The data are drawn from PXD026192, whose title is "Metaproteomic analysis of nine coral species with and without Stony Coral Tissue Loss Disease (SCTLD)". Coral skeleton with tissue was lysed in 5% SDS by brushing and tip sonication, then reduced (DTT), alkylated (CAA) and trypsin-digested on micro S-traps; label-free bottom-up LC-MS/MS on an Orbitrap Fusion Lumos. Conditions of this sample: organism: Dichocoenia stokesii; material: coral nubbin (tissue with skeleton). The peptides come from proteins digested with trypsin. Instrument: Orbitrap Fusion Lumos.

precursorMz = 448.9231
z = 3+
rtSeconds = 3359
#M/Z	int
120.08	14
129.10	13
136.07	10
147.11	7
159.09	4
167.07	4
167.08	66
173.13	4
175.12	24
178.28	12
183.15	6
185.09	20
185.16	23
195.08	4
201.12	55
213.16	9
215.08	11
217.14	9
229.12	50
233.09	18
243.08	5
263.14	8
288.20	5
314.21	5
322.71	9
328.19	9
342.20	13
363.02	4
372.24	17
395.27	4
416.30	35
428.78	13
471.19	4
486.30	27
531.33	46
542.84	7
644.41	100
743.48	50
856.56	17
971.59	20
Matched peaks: y1 = 175.12 | y2 = 288.20 | y3 = 416.30 | y4 = 531.33 | y5 = 644.41 | y5^2 = 322.71 | y6 = 743.48 | y6^2 = 372.24 | y7 = 856.56 | y7^2 = 428.78 | y8 = 971.59 | y8^2 = 486.30 | y9^2 = 542.84 | b2-18 = 243.08 | b4-18 = 471.19 | a2 = 233.09 | int LV-28 = 185.16 | int ID-28 = 201.12 | int LV = 213.16 | int ID = 229.12 | int DLV = 328.19 | int IDL = 342.20
Peptide candidates:
1. EMIDLVLDKLR (high)
Modified residues: none
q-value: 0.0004
Neutral mass: 1343.747 Da
Order not fixed by the main ion series: E1-M2